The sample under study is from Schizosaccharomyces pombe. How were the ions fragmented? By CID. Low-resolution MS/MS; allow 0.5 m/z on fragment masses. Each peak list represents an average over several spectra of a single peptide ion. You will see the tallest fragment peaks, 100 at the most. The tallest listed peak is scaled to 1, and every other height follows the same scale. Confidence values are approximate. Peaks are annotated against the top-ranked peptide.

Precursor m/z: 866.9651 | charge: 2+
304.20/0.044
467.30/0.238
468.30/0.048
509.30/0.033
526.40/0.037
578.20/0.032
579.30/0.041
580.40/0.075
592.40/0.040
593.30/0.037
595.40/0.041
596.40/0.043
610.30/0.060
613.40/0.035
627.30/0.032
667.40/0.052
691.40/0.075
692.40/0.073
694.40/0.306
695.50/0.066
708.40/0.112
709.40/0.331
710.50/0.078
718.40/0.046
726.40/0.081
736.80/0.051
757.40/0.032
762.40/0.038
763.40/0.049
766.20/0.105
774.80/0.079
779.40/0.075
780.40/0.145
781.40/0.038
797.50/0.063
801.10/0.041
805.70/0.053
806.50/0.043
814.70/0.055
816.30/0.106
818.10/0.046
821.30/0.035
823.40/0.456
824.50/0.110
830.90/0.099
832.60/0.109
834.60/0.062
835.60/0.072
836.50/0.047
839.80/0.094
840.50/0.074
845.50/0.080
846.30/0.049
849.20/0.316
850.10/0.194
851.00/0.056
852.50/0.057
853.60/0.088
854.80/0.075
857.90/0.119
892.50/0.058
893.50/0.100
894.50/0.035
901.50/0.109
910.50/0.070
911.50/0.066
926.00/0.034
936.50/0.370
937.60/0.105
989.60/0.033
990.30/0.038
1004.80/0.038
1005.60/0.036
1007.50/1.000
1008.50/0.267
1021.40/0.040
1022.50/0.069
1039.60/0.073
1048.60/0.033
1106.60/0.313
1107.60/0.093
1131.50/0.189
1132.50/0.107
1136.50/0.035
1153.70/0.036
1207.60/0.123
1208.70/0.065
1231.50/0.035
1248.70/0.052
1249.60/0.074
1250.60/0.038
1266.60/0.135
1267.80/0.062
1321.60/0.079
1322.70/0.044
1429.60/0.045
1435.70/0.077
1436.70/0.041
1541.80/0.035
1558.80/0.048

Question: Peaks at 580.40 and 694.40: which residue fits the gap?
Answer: Observed 114.00, residue mass 114.04, matched to asparagine (N).

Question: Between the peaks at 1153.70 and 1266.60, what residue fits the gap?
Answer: The peaks are 112.90 apart, matching leucine or isoleucine (L/I) with residue mass 113.08.

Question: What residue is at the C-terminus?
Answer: Arginine (R)

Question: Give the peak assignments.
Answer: y8 (1007.50), y6 (823.40), y7 (936.50), b7-NH3 or y12-H2O++ (709.40), y9 (1106.60), y5 (694.40), y8 13C (1008.50), y3 (467.30), b8-NH3 (780.40), b12 (1266.60), y10 (1207.60), p-H2O++ (857.90), b7-H2O (708.40), y6 13C (824.50), y7 13C (937.60), b9-NH3 (893.50), y9 13C (1107.60), b7 (726.40), y11 (1321.60), y12 (1435.70), y4 (580.40), b8-H2O (779.40), b12-NH3 (1249.60), b10 (1039.60), b9 (910.50), b10-NH3 (1022.50), y5 13C (695.50), y10 13C (1208.70), b8 (797.50), b6-NH3 (610.30), b9-H2O (892.50), b12-H2O (1248.70), b14 (1558.80), y3 13C (468.30), y12++ (718.40), y2 (304.20), y11 13C (1322.70), y12 13C (1436.70), b12-NH3 13C (1250.60), b8-NH3 13C (781.40), b5 (526.40), b11 (1153.70), b9-NH3 13C (894.50), b14-NH3 (1541.80), b5-NH3 (509.30), y8-H2O (989.60), b6 (627.30)

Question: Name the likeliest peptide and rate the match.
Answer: {"LAINNTVALENIYER": "99%"}

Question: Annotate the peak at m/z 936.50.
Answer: The peak at m/z 936.50 is the ion y7, which here means the last 7 residues (LENIYER), charge 1+.

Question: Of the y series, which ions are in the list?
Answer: y2, y3, y4, y5, y6, y7, y8, y9, y10, y11 and y12.

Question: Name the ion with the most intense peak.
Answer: m/z 1007.50 is labelled y8, which refers to the last 8 residues (ALENIYER), charge 1+.